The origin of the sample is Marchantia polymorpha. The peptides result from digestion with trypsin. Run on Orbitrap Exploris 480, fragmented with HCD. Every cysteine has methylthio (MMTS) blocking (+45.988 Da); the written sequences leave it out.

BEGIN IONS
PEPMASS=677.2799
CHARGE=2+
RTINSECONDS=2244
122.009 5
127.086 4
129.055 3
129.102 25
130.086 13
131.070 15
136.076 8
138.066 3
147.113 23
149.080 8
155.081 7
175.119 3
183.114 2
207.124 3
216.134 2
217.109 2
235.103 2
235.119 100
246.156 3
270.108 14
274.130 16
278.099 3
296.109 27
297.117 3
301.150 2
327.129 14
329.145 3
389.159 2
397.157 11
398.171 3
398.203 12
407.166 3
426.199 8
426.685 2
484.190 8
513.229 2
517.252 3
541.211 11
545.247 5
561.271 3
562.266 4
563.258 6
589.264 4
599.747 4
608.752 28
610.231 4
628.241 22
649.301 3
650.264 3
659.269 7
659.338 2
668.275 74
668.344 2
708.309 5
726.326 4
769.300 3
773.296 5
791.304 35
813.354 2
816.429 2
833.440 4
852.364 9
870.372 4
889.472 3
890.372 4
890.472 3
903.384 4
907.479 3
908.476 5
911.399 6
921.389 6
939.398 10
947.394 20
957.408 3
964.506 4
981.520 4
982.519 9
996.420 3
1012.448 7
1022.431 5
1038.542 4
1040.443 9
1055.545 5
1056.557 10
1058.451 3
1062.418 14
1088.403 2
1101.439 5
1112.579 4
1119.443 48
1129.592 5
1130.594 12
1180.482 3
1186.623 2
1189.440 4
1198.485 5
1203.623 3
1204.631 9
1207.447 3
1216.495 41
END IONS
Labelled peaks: 127.086 int(PG-CO) | 129.102 y1-H2O+ | 130.086 y1-NH3+ | 136.076 imm. Y | 147.113 y1+ | 155.081 int(PG) | 207.124 a2+ | 217.109 b2-H2O+ | 235.119 b2+ | 270.108 int(PGD) | 274.130 b3-H2O+ | 278.099 y2-H2O+ | 296.109 y2+ | 327.129 int(PGDG) | 329.145 int(GDGV) | 389.159 b4-H2O+ | 397.157 y3+ | 398.171 b8-H2O++ | 407.166 b4+ | 426.199 int(PGDGV) | 426.685 b9-H2O++ | 484.190 y4+ | 541.211 y5+ | 545.247 b6-H2O+ | 563.258 b6+ | 589.264 int(PGDGVY) | 599.747 y12-H2O++ | 608.752 y12++ | 610.231 y6-H2O+ | 628.241 y6+ | 668.275 precursor-H2O++ | 708.309 b7-H2O+ | 726.326 b7+ | 773.296 y7-H2O+ | 791.304 y7+ | 813.354 b8+ | 852.364 b9-H2O+ | 870.372 b9+ | 890.372 y8+ | 939.398 b10-H2O+ | 947.394 y9+ | 957.408 b10+ | 1040.443 b11-H2O+ | 1058.451 b11+ | 1062.418 y10+ | 1101.439 y11-H2O+ | 1119.443 y11+ | 1189.440 b12-H2O+ | 1198.485 y12-H2O+ | 1207.447 b12+ | 1216.495 y12+
Interpretation: HPGDGVYSGSTCK
Confidence in the match: almost certain
Elemental formula: C55H84N16O20S2
Calculated mass: 1352.5489 Da
Precursor mass error: -2.7 ppm
Backbone bonds with an ion: 12 of 12
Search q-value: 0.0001
Residues the ladder does not order: none